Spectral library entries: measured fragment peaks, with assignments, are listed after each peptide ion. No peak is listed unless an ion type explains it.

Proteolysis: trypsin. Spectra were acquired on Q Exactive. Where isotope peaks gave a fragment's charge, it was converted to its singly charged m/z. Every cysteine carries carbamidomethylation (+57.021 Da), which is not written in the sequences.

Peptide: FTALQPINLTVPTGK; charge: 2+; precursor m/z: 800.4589
101.071 | 121 [immonium Q]
120.081 | 341 [immonium F]
129.102 | 141 [y1-H2O]
130.086 | 52 [y1-NH3]
147.112 | 125 [y1]
157.133 | 232 [internal AL-CO]
173.092 | 74 [internal TA]
183.149 | 97 [internal PI-CO]
185.128 | 138 [internal AL]
186.124 | 52 [y2-H2O]
199.107 | 48 [internal PT]
204.134 | 104 [y2]
211.143 | 52 [internal PI]
221.128 | 112 [a2]
226.118 | 233 [internal QP]
228.134 | 68 [internal IN]
231.112 | 608 [b2-H2O]
242.149 | 151 [internal LQ]
249.122 | 88 [b2]
268.165 | 159 [internal TAL-H2O]
286.174 | 79 [internal TAL]
302.149 | 1000 [b3-H2O]
313.188 | 50 [internal ALQ]
320.159 | 345 [b3]
325.186 | 214 [internal PIN]
339.201 | 109 [internal LQP]
384.222 | 84 [y4-H2O]
402.234 | 887 [y4]
405.248 | 165 [a4]
433.242 | 149 [b4]
438.269 | 124 [internal PINL]
501.300 | 91 [y5]
561.303 | 49 [b5]
602.346 | 108 [y6]
829.476 | 51 [y8]
1039.610 | 598 [y10]
Estimated probability: 99%

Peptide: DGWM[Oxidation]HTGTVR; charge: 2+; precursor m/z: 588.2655
110.071 | 197 [immonium H]
145.060 | 31 [a2]
158.092 | 107 [y1-NH3]
159.091 | 1000 [immonium W]
173.055 | 42 [b2]
175.118 | 383 [y1]
216.112 | 29 [internal GW-CO]
221.103 | 84 [internal HT-H2O]
239.111 | 30 [internal HT]
244.106 | 48 [internal GW]
274.185 | 43 [y2]
285.100 | 34 [internal M[Oxidation]H]
341.121 | 57 [b3-H2O]
359.133 | 227 [b3]
375.233 | 33 [y3]
432.253 | 348 [y4]
442.171 | 28 [b4-CH4SO]
506.166 | 38 [b4]
533.301 | 493 [y5]
652.349 | 212 [y6-H2O]
653.336 | 46 [y6-NH3]
670.358 | 923 [y6]
753.395 | 529 [y7-CH4SO]
817.391 | 203 [y7]
939.471 | 69 [y8-CH4SO]
986.441 | 43 [y8-NH3]
996.493 | 198 [y9-CH4SO]
1060.491 | 152 [y9]
1175.518 | 167 [parent]
Estimated probability: 99%

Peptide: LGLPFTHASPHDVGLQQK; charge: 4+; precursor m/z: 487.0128
101.071 | 123 [immonium Q]
110.071 | 650 [immonium H]
120.080 | 309 [immonium F]
129.102 | 469 [y1-H2O]
130.086 | 187 [y1-NH3]
143.117 | 1000 [a2]
147.112 | 264 [y1]
171.112 | 454 [b2]
181.108 | 71 [internal HA-CO]
207.123 | 97 [internal PH-CO]
209.103 | 178 [internal HA]
217.132 | 641 [internal PF-CO]
235.117 | 86 [internal PH]
239.113 | 252 [internal TH]
245.128 | 299 [internal PF]
257.159 | 129 [y2-H2O]
258.143 | 209 [y2-NH3]
275.170 | 79 [y2]
310.148 | 68 [internal THA]
346.175 | 82 [internal PFT]
350.144 | 70 [internal PHD]
385.215 | 106 [y7-H2O²⁺]
511.273 | 145 [b10²⁺]
554.267 | 66 [internal PFTHA]
573.336 | 316 [y5]
590.304 | 62 [y11²⁺]
641.300 | 79 [internal PFTHAS]
672.397 | 227 [y6]
782.899 | 78 [y14²⁺]
787.424 | 334 [y7]
924.484 | 246 [b9]
1021.531 | 238 [b10]
1108.562 | 66 [y10]
1179.594 | 78 [y11]
1316.656 | 204 [y12]
1417.702 | 205 [y13]
1643.821 | 187 [y15-H2O]
1661.826 | 653 [y15]
Estimated probability: 99%

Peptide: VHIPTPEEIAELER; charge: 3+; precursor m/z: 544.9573
102.055 | 462 [immonium E]
110.071 | 355 [immonium H]
175.118 | 486 [y1]
237.134 | 609 [b2]
304.160 | 73 [y2]
350.217 | 839 [b3]
356.144 | 283 [internal PEE]
417.243 | 279 [y3]
528.281 | 102 [y4-H2O]
530.308 | 171 [b5-H2O]
548.317 | 208 [b5]
554.240 | 104 [internal PTPEE]
617.323 | 1000 [y5]
627.351 | 80 [b6-H2O]
730.404 | 339 [y6]
774.411 | 101 [b7]
859.444 | 234 [y7]
903.447 | 208 [b8]
Estimated probability: 99%

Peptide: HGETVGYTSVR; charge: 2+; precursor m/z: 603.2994
110.071 | 1000 [immonium H]
112.087 | 10 [immonium R-NH3]
136.075 | 76 [immonium Y]
158.092 | 26 [y1-NH3]
167.092 | 71 [a2]
171.075 | 14 [internal TS-H2O]
175.118 | 130 [y1]
187.070 | 22 [internal GE]
189.086 | 11 [internal TS]
195.087 | 373 [b2]
257.160 | 14 [y2-NH3]
306.118 | 159 [b3-H2O]
324.129 | 62 [b3]
344.191 | 12 [y3-NH3]
407.165 | 46 [b4-H2O]
425.176 | 24 [b4]
496.248 | 15 [a5]
506.234 | 29 [b5-H2O]
524.245 | 17 [b5]
581.269 | 29 [b6]
682.348 | 180 [y6]
781.416 | 93 [y7]
882.463 | 189 [y8]
1011.502 | 187 [y9]
1050.515 | 17 [y10-H2O]
1051.494 | 11 [y10-NH3]
1068.525 | 448 [y10]
1205.589 | 523 [parent]
Estimated probability: 99%

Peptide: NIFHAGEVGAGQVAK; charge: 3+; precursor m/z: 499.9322
101.071 | 196 [immonium Q]
102.055 | 68 [immonium E]
110.071 | 512 [immonium H]
120.081 | 252 [immonium F]
129.065 | 242 [internal AG]
129.102 | 433 [y1-H2O]
130.086 | 329 [y1-NH3]
147.112 | 610 [y1]
157.097 | 63 [internal VG]
186.086 | 233 [internal GQ]
200.138 | 933 [a2]
209.103 | 98 [internal HA]
218.149 | 308 [y2]
228.133 | 114 [b2]
257.140 | 53 [internal FH-CO]
285.132 | 529 [internal FH]
314.145 | 61 [internal GAGQ]
317.217 | 221 [y3]
356.170 | 75 [internal FHA]
395.164 | 67 [internal HAGE]
502.295 | 506 [y5]
512.257 | 56 [b4]
573.334 | 295 [y6]
630.354 | 1000 [y7]
640.317 | 49 [b6]
729.415 | 50 [y8]
741.361 | 72 [a7]
752.333 | 54 [b7-NH3]
769.359 | 308 [b7]
1123.576 | 115 [y12]
Estimated probability: 99%